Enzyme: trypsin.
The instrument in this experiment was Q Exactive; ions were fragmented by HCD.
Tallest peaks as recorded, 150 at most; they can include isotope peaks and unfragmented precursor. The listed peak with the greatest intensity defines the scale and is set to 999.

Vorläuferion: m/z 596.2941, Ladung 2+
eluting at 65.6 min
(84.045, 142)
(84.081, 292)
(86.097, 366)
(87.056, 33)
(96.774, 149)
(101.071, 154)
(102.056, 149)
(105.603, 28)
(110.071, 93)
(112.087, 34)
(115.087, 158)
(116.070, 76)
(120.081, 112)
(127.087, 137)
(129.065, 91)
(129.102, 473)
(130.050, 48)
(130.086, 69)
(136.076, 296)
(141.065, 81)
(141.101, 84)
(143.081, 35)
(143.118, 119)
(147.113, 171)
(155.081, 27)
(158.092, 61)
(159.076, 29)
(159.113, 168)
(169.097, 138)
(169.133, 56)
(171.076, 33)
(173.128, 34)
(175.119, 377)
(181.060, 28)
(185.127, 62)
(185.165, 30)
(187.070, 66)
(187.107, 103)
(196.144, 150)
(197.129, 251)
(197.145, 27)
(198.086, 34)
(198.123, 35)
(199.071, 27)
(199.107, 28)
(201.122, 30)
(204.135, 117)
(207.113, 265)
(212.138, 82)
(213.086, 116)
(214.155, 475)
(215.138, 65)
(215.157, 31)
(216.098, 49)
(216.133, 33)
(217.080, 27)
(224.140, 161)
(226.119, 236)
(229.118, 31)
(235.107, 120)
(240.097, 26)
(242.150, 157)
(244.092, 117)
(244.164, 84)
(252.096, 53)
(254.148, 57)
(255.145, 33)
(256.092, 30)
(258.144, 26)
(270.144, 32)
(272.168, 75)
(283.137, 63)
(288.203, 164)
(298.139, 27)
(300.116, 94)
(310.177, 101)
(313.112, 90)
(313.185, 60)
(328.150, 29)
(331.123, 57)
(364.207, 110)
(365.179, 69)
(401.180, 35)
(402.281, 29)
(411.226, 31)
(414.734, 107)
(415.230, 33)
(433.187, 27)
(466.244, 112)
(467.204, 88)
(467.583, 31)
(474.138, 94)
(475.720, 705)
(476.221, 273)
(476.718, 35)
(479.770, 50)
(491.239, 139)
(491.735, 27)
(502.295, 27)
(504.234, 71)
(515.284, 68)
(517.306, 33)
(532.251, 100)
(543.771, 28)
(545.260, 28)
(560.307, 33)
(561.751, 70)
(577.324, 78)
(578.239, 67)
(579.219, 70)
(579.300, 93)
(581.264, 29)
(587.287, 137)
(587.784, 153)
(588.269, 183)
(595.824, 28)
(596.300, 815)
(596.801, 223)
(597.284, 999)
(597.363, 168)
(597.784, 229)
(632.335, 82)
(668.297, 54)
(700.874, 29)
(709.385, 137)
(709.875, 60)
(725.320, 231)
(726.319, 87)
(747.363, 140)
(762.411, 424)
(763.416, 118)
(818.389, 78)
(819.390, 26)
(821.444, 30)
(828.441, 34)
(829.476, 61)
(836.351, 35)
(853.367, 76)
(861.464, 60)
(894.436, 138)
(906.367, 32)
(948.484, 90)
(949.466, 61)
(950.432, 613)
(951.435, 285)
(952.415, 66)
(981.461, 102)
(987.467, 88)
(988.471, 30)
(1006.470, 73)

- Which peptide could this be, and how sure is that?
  {"QLPQGSDYQR": "99%"}

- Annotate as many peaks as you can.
  y1 (175.119); y3 (466.244); y4 (581.264); y5 (668.297); y6 (725.320); y8 (950.432); y8++ (475.720); b2 (242.150); y1-NH3 (158.092); y7-NH3 (836.351); y8-NH3++ (467.204); b2-H2O (224.140); a1 (101.071); a2 (214.155); precursor-H2O++ (587.287); precursor-NH3++ (587.784); int(PQG) (283.137); imm. Q-NH3 (84.045); imm. L/I (86.097); imm. R-NH3 (112.087); imm. Y (136.076); a2 M+1 (215.157); y8++ M+1 (476.221); y8++ M+2 (476.718); y6 M+1 (726.319); y8 M+1 (951.435)

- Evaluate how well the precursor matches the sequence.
  The calculated m/z comes out at 596.2913, for an error of +4.7 ppm.

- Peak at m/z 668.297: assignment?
  The signal at m/z 668.297 corresponds to y5, namely the last 5 residues (SDYQR), charge 1+.

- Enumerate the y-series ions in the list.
  y1, y3, y4, y5, y6 and y8.